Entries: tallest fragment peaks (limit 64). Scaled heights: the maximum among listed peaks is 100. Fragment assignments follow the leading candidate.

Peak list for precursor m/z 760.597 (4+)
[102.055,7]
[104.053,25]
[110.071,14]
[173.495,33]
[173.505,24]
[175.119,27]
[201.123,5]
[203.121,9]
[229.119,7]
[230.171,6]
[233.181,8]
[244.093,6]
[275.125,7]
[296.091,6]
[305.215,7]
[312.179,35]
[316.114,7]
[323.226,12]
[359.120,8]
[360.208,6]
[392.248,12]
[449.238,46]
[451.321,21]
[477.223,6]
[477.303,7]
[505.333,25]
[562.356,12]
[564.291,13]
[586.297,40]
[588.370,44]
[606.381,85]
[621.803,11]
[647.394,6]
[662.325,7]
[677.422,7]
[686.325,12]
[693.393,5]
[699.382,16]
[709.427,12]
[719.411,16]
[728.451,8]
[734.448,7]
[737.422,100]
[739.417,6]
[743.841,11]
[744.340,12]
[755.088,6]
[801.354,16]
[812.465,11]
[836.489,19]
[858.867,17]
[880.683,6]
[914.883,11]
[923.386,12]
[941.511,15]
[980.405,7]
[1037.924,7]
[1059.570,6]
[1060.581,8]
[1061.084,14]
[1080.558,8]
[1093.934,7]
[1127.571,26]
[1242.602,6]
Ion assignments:
175.119,y1
312.179,y2
449.238,y3
586.297,y4
699.382,y5
812.465,y6
941.511,y7
1127.571,y9
564.291,y9^2+
1242.602,y10
621.803,y10^2+
686.325,y11^2+
743.841,y12^2+
801.354,y13^2+
858.867,y14^2+
923.386,y15^2+
980.405,y16^2+
1037.924,y17^2+
392.248,b1
505.333,b2
606.381,b3
737.422,b4
836.489,b5
1080.558,b7
914.883,y15-17^2+
1093.934,y18-17^2+
588.370,b3-18
719.411,b4-18
709.427,a4
201.123,int(VE-28)
229.119,int(VE)
244.093,int(NE)
275.125,int(HH)
316.114,int(GEE)
359.120,int(EDN)
102.055,Imm-E
104.053,Imm-M
110.071,Imm-H
305.215,cleaved tag
744.340,y12^2+ M+1
Proposed sequence: (+304.21)-SLTMVEDNEDDDEDGEELLHHHR - secure, 99%
PTMs: a TMTpro tag on the N-terminus; Theoretical neutral mass: 3038.3484 Da; Explained intensity: 76%; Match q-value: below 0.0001; Measured neutral mass: 3038.359 Da; Residues whose order the peaks leave open: G15-E16

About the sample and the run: Sample from Mus musculus. The study tests whether the microbial metabolite imidazole propionate (ImP) drives atherosclerosis through the imidazoline-1 receptor in myeloid cells. Mouse bone marrow-derived macrophages and embryonic fibroblasts were treated in vitro with or without ImP (10 µM), with or without the receptor antagonist AGN192403, for 3 h, then analysed by proteomics and phosphoproteomics. Peptides were produced with trypsin as the protease. The peptide ions were fragmented by HCD; the mass spectrometer was Orbitrap Fusion.